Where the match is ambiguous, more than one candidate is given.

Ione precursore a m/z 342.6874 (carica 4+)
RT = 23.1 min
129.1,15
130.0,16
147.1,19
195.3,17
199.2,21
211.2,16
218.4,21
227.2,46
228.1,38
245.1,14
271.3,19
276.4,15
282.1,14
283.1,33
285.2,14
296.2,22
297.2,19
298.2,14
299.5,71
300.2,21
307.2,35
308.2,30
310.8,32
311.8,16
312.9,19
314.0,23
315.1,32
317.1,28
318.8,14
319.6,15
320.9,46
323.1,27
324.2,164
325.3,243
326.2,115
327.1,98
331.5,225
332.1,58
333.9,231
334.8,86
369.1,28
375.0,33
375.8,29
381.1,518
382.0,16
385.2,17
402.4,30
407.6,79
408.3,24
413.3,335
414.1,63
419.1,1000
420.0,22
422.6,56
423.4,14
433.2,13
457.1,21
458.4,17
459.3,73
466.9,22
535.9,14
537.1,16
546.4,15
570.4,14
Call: LNAHETANKLEK
P(correct): 99%
Formula: C58H98N18O20
Calculated mass: 1366.7205 Da
Explained intensity: 40%
Protein match: Isoleucine--tRNA ligase (ileS, A0A9X8WQD8)
Position in protein: 894-905
Protein's organism: Clostridioides difficile
Residues the ladder does not order: A3-H4, E5-T6, A7-K12
Peak assignments: 419.1 y11^3, 381.1 y10^3, 333.9 b6^2, 466.9 y8^2

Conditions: Taxonomy: Clostridioides difficile 050-P50-2011. The sample: material: cells (cytoplasmic proteome); genotype: wild type; treatment: high iron; dose: 15 µM iron; time: exponential growth phase; medium: Clostridium difficile minimal medium (CDMM). Digestion: trypsin. MS2 spectra: CID, acquired on LTQ Orbitrap Elite. Fragment tolerance: 0.5 m/z.